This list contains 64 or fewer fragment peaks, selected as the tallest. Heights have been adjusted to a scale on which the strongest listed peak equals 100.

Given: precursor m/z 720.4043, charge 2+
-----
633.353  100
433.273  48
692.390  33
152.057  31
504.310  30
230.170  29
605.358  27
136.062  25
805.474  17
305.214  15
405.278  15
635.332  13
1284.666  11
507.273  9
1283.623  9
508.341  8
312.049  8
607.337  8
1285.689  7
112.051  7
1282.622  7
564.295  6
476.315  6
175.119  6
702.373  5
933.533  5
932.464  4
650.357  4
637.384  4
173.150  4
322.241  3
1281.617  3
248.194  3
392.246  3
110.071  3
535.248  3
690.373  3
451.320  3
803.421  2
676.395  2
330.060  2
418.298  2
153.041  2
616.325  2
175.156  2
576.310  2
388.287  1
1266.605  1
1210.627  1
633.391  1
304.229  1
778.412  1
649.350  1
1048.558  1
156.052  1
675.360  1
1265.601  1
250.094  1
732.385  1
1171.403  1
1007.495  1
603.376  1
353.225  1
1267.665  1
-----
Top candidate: (tmtpro)-SDGAPAEGK(tmtpro)
Confidence: 90%
Modified residues: a TMTpro tag on the N-terminus and a TMTpro tag on K9
Error: +1.9 ppm
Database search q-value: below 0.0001
Organism: Homo sapiens
Matched peaks:
-----
633.353  100 unknown
433.273  48 unknown
692.390  33 unknown
152.057  31 unknown
504.310  30 unknown
230.170  29 unknown
605.358  27 unknown
136.062  25 unknown
805.474  17 y5
305.214  15 tag ion
405.278  15 unknown
635.332  13 b4
1284.666  11 unknown
507.273  9 b2
1283.623  9 unknown
508.341  8 y2
312.049  8 unknown
607.337  8 a4
1285.689  7 unknown
112.051  7 unknown
1282.622  7 unknown
564.295  6 b3
476.315  6 unknown
175.119  6 unknown
702.373  5 unknown
933.533  5 y7
932.464  4 b7
650.357  4 unknown
637.384  4 y3
173.150  4 unknown
322.241  3 unknown
1281.617  3 unknown
248.194  3 unknown
392.246  3 b1
110.071  3 unknown
535.248  3 unknown
690.373  3 unknown
451.320  3 y1
803.421  2 b6
676.395  2 unknown
330.060  2 unknown
418.298  2 unknown
153.041  2 unknown
616.325  2 unknown
175.156  2 unknown
576.310  2 unknown
388.287  1 unknown
1266.605  1 unknown
1210.627  1 unknown
633.391  1 unknown
304.229  1 unknown
778.412  1 unknown
649.350  1 unknown
1048.558  1 y8
156.052  1 unknown
675.360  1 unknown
1265.601  1 unknown
250.094  1 unknown
732.385  1 b5
1171.403  1 unknown
1007.495  1 unknown
603.376  1 unknown
353.225  1 unknown
1267.665  1 unknown
-----

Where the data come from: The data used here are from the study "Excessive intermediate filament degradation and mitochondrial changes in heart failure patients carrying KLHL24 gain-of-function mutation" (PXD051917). Material from Homo sapiens was analysed. enzyme=trypsin. Fragmentation: HCD; instrument: Orbitrap Exploris 480.